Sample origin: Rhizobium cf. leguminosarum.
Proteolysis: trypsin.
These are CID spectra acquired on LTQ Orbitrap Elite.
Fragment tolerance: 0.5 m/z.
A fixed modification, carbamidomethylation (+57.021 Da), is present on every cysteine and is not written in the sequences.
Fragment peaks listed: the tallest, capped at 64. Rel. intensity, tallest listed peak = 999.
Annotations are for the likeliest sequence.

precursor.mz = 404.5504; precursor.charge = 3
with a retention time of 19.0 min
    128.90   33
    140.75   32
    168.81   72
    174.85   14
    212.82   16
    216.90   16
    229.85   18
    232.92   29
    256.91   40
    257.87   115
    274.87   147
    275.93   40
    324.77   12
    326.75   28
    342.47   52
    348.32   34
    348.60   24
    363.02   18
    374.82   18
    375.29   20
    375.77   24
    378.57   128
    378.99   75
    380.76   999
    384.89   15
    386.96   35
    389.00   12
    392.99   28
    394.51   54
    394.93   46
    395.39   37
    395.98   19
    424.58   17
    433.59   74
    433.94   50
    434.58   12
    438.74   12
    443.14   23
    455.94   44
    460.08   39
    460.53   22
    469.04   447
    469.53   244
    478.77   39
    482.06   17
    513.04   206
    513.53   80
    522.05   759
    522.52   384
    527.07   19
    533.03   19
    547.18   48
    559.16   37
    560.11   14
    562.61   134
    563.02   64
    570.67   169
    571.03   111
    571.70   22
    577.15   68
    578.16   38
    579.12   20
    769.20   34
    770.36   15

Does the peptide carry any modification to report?
No, none.

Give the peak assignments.
168.81 b2
256.91 y2-H2O
257.87 y2-NH3
274.87 y2
378.57 y6++
380.76 y10+++
443.14 y7++
455.94 b5
469.04 b9++
478.77 y8++
513.04 y9-H2O++
522.05 y9++
570.67 y10++

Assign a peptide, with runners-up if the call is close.
APSAELRPDQK
Match confidence: near certain, 99%
Other possibilities: none

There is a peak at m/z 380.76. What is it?
Peak m/z 380.76 -> y10+++: the last 10 residues (PSAELRPDQK), charge 3+.

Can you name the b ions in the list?
b2, b5 and b9.

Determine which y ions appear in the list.
y2, y6, y7, y8, y9 and y10.